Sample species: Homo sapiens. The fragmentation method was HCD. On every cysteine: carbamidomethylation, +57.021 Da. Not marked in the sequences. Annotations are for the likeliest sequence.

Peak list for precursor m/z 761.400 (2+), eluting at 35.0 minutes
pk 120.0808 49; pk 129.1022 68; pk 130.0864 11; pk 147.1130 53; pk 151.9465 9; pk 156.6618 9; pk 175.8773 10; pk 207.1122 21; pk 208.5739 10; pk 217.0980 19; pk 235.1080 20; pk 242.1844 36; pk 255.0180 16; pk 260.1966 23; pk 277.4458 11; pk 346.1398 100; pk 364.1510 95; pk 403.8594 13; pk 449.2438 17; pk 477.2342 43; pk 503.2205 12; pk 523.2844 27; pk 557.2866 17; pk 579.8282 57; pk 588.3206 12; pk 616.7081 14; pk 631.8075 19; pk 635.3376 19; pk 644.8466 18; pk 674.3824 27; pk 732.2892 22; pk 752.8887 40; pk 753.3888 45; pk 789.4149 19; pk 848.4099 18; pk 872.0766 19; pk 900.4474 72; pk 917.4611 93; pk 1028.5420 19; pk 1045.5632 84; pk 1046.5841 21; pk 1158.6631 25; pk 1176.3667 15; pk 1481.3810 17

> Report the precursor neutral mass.
Take the m/z, subtract 1.00728, multiply what remains by 2, and you get 1520.785 Da.

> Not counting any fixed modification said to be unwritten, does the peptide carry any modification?
Modifications to report: none.

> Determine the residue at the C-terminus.
That is lysine (K).

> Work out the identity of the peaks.
147.11 y1, 260.20 y2, 674.38 y6, 789.41 y7, 917.46 y8, 1045.56 y9, 523.28 y9^2, 579.83 y10^2, 235.11 b2, 364.15 b3, 477.23 b4, 848.41 b7, 631.81 b11^2, 129.10 y1-H2O, 130.09 y1-NH3, 242.18 y2-H2O, 900.45 y8-NH3, 1028.54 y9-NH3, 635.34 y11-H2O^2, 217.10 b2-H2O, 346.14 b3-H2O, 207.11 a2, 752.89 precursor-NH3^2, 120.08 immonium F, 753.39 precursor-NH3^2 13C

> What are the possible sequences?
1. FSELKQDTQNALK [confident]

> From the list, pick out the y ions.
y1, y2, y6, y7, y8, y9 and y10.